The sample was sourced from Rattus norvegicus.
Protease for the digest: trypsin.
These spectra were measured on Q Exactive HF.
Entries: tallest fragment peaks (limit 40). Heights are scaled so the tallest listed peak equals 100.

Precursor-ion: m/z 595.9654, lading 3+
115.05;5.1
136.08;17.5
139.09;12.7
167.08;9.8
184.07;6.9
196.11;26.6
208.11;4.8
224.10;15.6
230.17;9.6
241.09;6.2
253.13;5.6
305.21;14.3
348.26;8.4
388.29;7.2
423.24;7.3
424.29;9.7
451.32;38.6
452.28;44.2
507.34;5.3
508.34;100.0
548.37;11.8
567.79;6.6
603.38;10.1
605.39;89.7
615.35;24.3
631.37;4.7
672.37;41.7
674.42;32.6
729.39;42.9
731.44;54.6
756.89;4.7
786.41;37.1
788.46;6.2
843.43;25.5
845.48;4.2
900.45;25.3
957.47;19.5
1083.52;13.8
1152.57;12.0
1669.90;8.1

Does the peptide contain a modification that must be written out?
Yes, record a TMTpro tag on the N-terminus, phosphorylation on S10 and a TMTpro tag on K13.

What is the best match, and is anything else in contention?
[+304.2071]-FYGGGGGGGS[+79.9663]PGK[+304.2071]
Probability: 99%
Runners-up: none

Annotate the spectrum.
508.34  y2
605.39  y3
731.44  y5-98
452.28  b1
729.39  b4
672.37  b3
451.32  y1
786.41  b5
674.42  y4-98
843.43  b6
900.45  b7
615.35  b2
957.47  b8
136.08  immonium Y
305.21  intact tag
1083.52  b10-98
424.29  a1
423.24  y7-98^2
788.46  y6-98
115.05  GG internal
845.48  y7-98

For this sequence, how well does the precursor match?
The theoretical value, m/z 595.9654, yields a relative error of 0.0 ppm.

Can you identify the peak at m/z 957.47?
m/z 957.47 is identified as b8, representing the first 8 residues (FYGGGGGG), charge 1+.